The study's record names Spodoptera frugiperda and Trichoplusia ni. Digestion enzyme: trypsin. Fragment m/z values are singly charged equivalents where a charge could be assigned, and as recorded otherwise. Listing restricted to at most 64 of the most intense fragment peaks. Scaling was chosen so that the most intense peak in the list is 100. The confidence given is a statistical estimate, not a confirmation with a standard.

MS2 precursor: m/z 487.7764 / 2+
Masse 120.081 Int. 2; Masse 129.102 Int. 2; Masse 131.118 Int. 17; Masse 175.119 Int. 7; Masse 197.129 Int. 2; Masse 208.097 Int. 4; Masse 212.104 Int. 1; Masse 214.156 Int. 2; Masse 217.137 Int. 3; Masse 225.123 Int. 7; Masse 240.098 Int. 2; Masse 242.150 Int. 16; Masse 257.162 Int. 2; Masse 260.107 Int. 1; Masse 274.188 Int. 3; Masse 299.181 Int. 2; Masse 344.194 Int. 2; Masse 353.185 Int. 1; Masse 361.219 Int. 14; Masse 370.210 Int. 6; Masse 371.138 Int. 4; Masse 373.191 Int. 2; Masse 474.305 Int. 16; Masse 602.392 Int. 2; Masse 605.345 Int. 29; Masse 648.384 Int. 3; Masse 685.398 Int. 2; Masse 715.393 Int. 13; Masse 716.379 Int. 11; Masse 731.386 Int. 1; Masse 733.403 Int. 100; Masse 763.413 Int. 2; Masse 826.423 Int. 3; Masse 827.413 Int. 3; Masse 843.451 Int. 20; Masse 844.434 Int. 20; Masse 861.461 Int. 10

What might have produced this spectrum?
1) LQQMLSVR (confident, 99%)

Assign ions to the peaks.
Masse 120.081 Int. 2 ?; Masse 129.102 Int. 2 ?; Masse 131.118 Int. 17 ?; Masse 175.119 Int. 7 y1; Masse 197.129 Int. 2 ?; Masse 208.097 Int. 4 ?; Masse 212.104 Int. 1 ?; Masse 214.156 Int. 2 a2; Masse 217.137 Int. 3 ?; Masse 225.123 Int. 7 b2-NH3; Masse 240.098 Int. 2 ?; Masse 242.150 Int. 16 b2; Masse 257.162 Int. 2 y2-NH3; Masse 260.107 Int. 1 int. QM; Masse 274.188 Int. 3 y2; Masse 299.181 Int. 2 ?; Masse 344.194 Int. 2 y3-NH3; Masse 353.185 Int. 1 b3-NH3; Masse 361.219 Int. 14 y3; Masse 370.210 Int. 6 b3; Masse 371.138 Int. 4 ?; Masse 373.191 Int. 2 int. QML; Masse 474.305 Int. 16 y4; Masse 602.392 Int. 2 ?; Masse 605.345 Int. 29 y5; Masse 648.384 Int. 3 ?; Masse 685.398 Int. 2 ?; Masse 715.393 Int. 13 y6-H2O; Masse 716.379 Int. 11 y6-NH3; Masse 731.386 Int. 1 ?; Masse 733.403 Int. 100 y6; Masse 763.413 Int. 2 ?; Masse 826.423 Int. 3 ?; Masse 827.413 Int. 3 ?; Masse 843.451 Int. 20 y7-H2O; Masse 844.434 Int. 20 y7-NH3; Masse 861.461 Int. 10 y7

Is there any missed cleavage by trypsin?
No, none.

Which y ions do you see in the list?
y1, y2, y3, y4, y5, y6 and y7.

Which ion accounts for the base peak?
m/z 733.403 is assigned as y6, that is, the last 6 residues (QMLSVR), charge 1+.

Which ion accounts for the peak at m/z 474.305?
The peak at m/z 474.305 is assigned to y4, which represents the last 4 residues (LSVR), charge 1+.